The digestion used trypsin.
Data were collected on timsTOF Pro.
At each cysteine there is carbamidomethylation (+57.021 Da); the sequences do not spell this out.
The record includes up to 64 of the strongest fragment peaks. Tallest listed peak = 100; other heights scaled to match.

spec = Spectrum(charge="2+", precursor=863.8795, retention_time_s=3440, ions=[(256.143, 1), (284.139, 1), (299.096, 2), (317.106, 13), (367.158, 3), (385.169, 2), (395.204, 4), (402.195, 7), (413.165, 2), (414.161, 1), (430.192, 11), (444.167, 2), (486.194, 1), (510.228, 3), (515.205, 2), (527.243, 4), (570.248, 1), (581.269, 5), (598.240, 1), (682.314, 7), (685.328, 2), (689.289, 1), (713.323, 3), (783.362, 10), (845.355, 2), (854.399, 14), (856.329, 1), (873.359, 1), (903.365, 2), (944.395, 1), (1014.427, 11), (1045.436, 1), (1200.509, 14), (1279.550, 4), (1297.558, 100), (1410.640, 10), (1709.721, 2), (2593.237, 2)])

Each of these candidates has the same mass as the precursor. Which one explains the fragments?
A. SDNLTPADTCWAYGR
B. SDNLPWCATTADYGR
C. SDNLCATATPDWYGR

Choice B, SDNLPWCATTADYGR. The number of matched b and y ions is 5 for A, 17 for B and 5 for C.

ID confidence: confident
Peak annotations: y3 at 395.204; y4 at 510.228; y5 at 581.269; y6 at 682.314; y7 at 783.362; y8 at 854.399; y9 at 1014.427; y10 at 1200.509; y11 at 1297.558; y12 at 1410.640; b3 at 317.106; b4 at 430.192; b5 at 527.243; b6 at 713.323; b7 at 873.359; b8 at 944.395; b9 at 1045.436; y11-H2O at 1279.550; b3-H2O at 299.096; b4-NH3 at 413.165; b7-NH3 at 856.329; a4 at 402.195; a6 at 685.328; a7 at 845.355; int PW-CO at 256.143; int PW at 284.139; int PWC at 444.167; int PWCA at 515.205